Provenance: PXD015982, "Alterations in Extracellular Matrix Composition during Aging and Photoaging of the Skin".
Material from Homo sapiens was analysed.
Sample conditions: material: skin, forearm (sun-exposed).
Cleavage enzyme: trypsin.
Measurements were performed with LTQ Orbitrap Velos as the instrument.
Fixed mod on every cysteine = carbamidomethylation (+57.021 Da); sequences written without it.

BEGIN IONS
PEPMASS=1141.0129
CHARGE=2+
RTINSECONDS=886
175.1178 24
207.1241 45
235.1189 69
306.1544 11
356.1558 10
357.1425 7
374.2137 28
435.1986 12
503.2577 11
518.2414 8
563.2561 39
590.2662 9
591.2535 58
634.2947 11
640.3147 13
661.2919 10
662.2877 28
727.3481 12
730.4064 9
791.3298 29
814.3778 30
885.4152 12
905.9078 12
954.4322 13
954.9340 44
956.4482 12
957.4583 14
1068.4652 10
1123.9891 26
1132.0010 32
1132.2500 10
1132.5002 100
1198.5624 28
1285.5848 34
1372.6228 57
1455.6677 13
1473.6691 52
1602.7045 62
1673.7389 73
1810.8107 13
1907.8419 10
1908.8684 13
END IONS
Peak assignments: y1 = 175.1178, y3 = 374.2137, y4 = 503.2577, y5 = 640.3147, y6 = 727.3481, y7 = 814.3778, y8 = 885.4152, y9 = 956.4482, y12 = 1198.5624, y13 = 1285.5848, y14 = 1372.6228, y15 = 1473.6691, y16 = 1602.7045, y17 = 1673.7389, y18 = 1810.8107, y18²⁺ = 905.9078, y19²⁺ = 954.4322, y13-H2O²⁺ = 634.2947, y15-H2O = 1455.6677, y22-NH3²⁺ = 1068.4652, b4-H2O = 356.1558, b4-NH3 = 357.1425, b6-H2O = 590.2662, b6-NH3 = 591.2535, b7-NH3 = 662.2877, b8-NH3 = 791.3298, precursor-H2O²⁺ = 1132.0010, precursor-NH3²⁺ = 1132.5002, PH-CO internal = 207.1241, PH internal = 235.1189, PHA internal = 306.1544, PHAE internal = 435.1986, y9+i = 957.4583
Proposed sequence: QSGTPHAETSSGGQAASSHEQAR
Match probability: 99%
Modified residues: none | Formula: C89H141N33O38 | Mass error: -0.1 ppm | Explained intensity: 85% | Protein match: Filaggrin (FLG, P20930) | Residues: 1004-1026 | Residues whose order the peaks leave open: Q1-T4, G12-Q14, Q21-A22